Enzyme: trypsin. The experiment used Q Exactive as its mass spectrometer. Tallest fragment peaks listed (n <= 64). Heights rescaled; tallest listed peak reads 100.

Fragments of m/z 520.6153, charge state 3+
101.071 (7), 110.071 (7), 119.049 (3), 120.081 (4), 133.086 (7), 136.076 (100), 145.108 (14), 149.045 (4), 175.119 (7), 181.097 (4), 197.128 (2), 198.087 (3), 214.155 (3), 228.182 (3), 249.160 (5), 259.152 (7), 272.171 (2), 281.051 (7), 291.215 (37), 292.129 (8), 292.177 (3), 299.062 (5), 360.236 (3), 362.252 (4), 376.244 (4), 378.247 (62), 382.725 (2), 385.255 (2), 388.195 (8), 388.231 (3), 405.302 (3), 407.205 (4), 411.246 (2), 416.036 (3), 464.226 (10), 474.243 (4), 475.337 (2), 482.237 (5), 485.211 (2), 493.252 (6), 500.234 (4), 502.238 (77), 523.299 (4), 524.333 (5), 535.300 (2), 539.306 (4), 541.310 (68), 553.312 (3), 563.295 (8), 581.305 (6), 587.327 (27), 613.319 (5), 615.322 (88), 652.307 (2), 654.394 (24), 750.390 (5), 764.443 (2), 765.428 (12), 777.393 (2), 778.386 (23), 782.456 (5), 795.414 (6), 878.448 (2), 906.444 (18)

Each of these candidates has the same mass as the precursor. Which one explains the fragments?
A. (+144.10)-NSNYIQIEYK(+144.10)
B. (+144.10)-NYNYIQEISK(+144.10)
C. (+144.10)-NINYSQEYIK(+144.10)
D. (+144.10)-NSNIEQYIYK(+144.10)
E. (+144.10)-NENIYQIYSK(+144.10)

Best fit: E

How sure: firm, 99%
Peak labels: y1 +K(+144.10) 291.215; y2 +S 378.247; y3 +Y 541.310; y4 +I 654.394; y5 +Q 782.456; b1 +(+144.10)-N 259.152; b2 +E 388.195; b3 +N 502.238; b4 +I 615.322; b5 +Y 778.386; b6 +Q 906.444; y2-H2O 360.236; y3-H2O 523.299; y5-H2O 764.443; y5-NH3 765.428; y5-H2O++ 382.725; b3-NH3 485.211; a3 474.243; a4 587.327; a5 750.390; a6 878.448; internal YQ 292.129; immonium Q 101.071; immonium Y 136.076; cleaved tag 145.108